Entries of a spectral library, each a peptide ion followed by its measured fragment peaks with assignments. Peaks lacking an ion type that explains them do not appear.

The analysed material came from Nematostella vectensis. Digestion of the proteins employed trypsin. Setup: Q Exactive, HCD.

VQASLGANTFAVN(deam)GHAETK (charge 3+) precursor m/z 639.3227
147.112 7 y1
211.108 28 b2-NH3
216.097 14 internal-NT
228.134 74 b2
248.160 20 y2
258.145 7 internal-SLG
299.170 19 b3
329.183 8 internal-ASLG
368.192 4 b4-H2O
377.201 4 y3
379.177 4 y7^2
428.712 4 y8^2
448.240 12 y4
585.296 8 y5
636.311 4 y12-H2O^2
642.321 29 y6
700.832 4 y14-NH3^2
709.336 9 y14^2
739.337 9 y7-H2O
757.348 100 y7
765.881 4 y15^2
824.420 8 b9-H2O
838.408 9 y8-H2O
844.911 9 y17^2
856.414 46 y8
927.451 50 y9
1074.516 31 y10
1175.571 9 y11
1289.609 9 y12
ID confidence: high

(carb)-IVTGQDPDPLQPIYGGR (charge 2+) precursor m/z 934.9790
129.102 27 a1
136.076 13 Y immonium
157.097 12 b1
173.129 4 internal-VT-CO
175.119 6 y1
186.088 6 internal-GQ
201.124 7 internal-VT
242.150 10 internal-LQ
244.092 8 internal-QD
256.166 24 b2
287.133 6 internal-TGQ
289.162 27 y3
301.115 7 internal-GQD
339.203 11 b3-H2O
357.215 6 b3
402.163 28 internal-TGQD
452.226 12 y4
662.363 100 y6
790.424 8 y7
1000.554 61 y9
1212.641 58 y11
1327.653 22 y12
ID confidence: fairly high